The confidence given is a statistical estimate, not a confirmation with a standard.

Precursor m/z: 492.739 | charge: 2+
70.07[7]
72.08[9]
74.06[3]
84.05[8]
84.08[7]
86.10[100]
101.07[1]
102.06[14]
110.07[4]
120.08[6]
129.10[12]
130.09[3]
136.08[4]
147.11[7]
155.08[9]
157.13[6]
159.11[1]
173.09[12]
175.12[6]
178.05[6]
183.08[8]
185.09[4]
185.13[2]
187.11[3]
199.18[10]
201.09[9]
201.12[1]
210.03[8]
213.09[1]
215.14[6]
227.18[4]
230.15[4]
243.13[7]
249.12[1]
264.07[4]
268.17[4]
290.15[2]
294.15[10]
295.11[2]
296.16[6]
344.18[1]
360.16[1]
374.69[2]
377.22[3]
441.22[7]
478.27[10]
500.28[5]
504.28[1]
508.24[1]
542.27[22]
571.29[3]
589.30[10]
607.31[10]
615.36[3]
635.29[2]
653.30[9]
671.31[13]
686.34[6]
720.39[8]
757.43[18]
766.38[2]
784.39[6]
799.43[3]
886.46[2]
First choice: EALETFM[+15.9949]K
Confidence: 0.99
Lower-ranked matches: none in contention
Formula: C43H69N9O15S | Monoisotopic mass: 983.4634 Da | Intensity explained: 69% | Backbone bonds with an ion: 6 of 7 | Residues whose order the peaks leave open: E1-A2
Marked peaks: 74.06 immonium T | 84.05 immonium E-H2O | 84.08 immonium K-NH3 | 86.10 immonium L/I | 102.06 a1 | 120.08 immonium F | 129.10 y1-H2O | 130.09 y1-NH3 | 147.11 y1 | 157.13 int AL-CO | 173.09 a2 | 183.08 b2-H2O | 185.13 int AL | 201.09 b2 | 215.14 int LE-CO | 230.15 y2-CH4SO | 243.13 int LE | 249.12 int TF | 294.15 y2 | 295.11 int FM[+15.9949] | 296.16 b3-H2O | 344.18 int LET | 377.22 y3-CH4SO | 441.22 y3 | 478.27 y4-CH4SO | 542.27 y4 | 607.31 y5-CH4SO | 653.30 y5-H2O | 671.31 y5 | 720.39 y6-CH4SO | 766.38 y6-H2O | 784.39 y6

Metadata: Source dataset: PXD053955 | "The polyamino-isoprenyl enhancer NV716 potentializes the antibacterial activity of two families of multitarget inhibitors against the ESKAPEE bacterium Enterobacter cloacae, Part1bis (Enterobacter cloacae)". The sample is from Enterobacter cloacae. Sample details: strain: ATCC 23355; material: cell lysate; extract: streptavidin enrichment of click-labelled proteins. Digested with trypsin. Source instrument: Q Exactive Plus. Charge deconvolution was applied to those fragments whose charge was readable.